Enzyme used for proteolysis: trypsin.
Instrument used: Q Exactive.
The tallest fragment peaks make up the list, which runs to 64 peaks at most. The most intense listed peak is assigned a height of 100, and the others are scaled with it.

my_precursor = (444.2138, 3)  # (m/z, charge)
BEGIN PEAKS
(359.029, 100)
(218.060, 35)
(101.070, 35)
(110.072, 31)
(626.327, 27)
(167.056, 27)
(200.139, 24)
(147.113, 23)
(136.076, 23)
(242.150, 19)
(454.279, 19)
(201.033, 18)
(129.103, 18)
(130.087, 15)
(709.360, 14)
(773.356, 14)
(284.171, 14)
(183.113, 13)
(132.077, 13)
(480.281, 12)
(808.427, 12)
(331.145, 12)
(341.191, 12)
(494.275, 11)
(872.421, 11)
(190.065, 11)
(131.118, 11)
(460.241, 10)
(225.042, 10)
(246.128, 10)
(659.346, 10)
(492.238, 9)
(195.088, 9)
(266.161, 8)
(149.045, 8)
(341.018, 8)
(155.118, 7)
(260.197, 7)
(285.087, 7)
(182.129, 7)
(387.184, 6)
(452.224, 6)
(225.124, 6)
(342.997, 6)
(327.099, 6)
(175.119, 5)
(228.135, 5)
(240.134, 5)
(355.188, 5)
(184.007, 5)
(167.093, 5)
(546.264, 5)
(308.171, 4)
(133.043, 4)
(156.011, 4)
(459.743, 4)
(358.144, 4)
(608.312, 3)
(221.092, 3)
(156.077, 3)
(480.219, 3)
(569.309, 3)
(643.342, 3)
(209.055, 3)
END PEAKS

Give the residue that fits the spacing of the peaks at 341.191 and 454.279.
Here the gap is 113.088, a match for leucine or isoleucine (L/I) with its residue mass of 113.084.

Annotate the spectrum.
m/z 147.11: y1 +K
m/z 284.17: y2 +H
m/z 341.19: y3 +G
m/z 454.28: y4 +L
m/z 569.31: y5 +D
m/z 626.33: y6 +G
m/z 773.36: y7 +M(ox)
m/z 387.18: y7^2
m/z 872.42: y8 +V
m/z 218.06: b2 +GC(cam)
m/z 331.15: b3 +I
m/z 129.10: y1-H2O
m/z 130.09: y1-NH3
m/z 266.16: y2-H2O
m/z 608.31: y6-H2O
m/z 709.36: y7-CH4SO
m/z 355.19: y7-CH4SO^2
m/z 808.43: y8-CH4SO
m/z 492.24: y9-NH3^2
m/z 190.07: a2
m/z 308.17: internal LGH
m/z 101.07: Imm-Q
m/z 110.07: Imm-H
m/z 133.04: Imm-C(cam)

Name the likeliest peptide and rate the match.
GC(cam)IQVM(ox)GDLGHK - very high

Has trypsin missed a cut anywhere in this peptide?
Zero missed sites.